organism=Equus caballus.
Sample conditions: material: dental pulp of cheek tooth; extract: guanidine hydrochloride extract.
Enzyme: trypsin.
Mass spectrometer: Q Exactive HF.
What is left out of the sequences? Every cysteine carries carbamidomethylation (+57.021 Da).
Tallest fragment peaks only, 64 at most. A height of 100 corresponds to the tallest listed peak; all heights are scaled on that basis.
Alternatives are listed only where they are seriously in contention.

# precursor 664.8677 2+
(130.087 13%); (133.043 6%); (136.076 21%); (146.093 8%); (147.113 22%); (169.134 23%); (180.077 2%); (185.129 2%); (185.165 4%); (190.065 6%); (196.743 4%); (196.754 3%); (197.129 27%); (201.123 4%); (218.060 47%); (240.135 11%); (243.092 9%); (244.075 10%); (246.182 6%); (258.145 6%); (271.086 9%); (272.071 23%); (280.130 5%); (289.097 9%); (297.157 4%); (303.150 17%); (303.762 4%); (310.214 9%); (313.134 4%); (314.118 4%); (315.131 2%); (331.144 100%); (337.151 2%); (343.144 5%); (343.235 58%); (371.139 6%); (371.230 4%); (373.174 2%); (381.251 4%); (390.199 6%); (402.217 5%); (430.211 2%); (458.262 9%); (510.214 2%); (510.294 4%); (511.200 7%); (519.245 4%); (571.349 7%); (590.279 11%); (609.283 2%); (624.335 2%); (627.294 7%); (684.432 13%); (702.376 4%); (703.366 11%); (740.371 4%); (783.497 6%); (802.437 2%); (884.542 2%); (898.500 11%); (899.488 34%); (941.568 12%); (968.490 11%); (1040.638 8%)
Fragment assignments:
y1: 147.113
y2: 246.182
y3: 343.235
y4: 458.262
y5: 571.349
y6: 684.432
y7: 783.497
y8: 884.542
y9: 941.568
y10: 1040.638
b2: 289.097
y1-NH3: 130.087
b2-H2O: 271.086
b2-NH3: 272.071
b3-NH3: 371.139
b6-H2O: 627.294
b7-H2O: 740.371
b9-H2O: 968.490
VGT-H2O internal: 240.135
VGT internal: 258.145
GTVI internal: 371.230
immonium C(cam): 133.043
Proposed sequence: QCVGTVILDPVK
Confidence in the match: near certain
Close rivals: none in contention
Mods: only the fixed ones
Precursor mass error: +2.9 ppm
Matched intensity: 36%
Cleavages seen: 10 of 11
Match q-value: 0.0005
Observed mass: 1327.721 Da